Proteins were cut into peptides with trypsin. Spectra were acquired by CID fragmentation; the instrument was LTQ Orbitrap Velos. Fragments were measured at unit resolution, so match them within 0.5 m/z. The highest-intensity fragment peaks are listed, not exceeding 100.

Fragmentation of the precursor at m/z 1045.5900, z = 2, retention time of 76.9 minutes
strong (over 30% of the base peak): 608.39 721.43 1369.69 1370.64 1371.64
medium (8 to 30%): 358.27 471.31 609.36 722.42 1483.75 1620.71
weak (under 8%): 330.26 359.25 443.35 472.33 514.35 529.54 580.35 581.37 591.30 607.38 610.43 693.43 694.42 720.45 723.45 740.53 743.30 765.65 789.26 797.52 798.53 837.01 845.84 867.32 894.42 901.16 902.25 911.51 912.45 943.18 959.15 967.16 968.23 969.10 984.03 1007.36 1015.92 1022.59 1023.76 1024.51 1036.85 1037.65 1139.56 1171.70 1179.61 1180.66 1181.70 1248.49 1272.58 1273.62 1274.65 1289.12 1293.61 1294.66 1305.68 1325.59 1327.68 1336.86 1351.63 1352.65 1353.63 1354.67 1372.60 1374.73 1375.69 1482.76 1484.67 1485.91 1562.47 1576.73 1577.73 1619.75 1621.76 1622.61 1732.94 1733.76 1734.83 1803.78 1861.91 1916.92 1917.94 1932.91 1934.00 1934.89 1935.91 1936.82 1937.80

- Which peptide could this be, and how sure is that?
  [TMT6plex]-QLHIPTMENGPELILR
Conf.: 99%

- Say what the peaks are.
  1369.69 -> y12, 608.39 -> b3, 721.43 -> b4, 609.36 -> b3 M+1, 471.31 -> b2, 358.27 -> b1, 580.35 -> a3, 911.51 -> y8, 1482.76 -> y13, 693.43 -> a4, 1352.65 -> y12-NH3, 1619.75 -> y14, 912.45 -> y8 M+1, 472.33 -> b2 M+1, 1353.63 -> y12-NH3 M+1, 1351.63 -> y12-H2O, 1179.61 -> b8, 1272.58 -> y11, 443.35 -> a2, 1732.94 -> y15, 1180.66 -> b8 M+1, 514.35 -> y4, 359.25 -> b1 M+1, 1171.70 -> y10, 797.52 -> y7, 1273.62 -> y11 M+1

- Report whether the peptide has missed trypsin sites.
  Zero missed sites.

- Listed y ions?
  y4, y7, y8, y10, y11, y12, y13, y14 and y15.

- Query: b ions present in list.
  b1, b2, b3, b4 and b8.

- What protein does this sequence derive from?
  Branched-chain-amino-acid aminotransferase, mitochondrial (Bcat2, O35855), residues 357 to 372.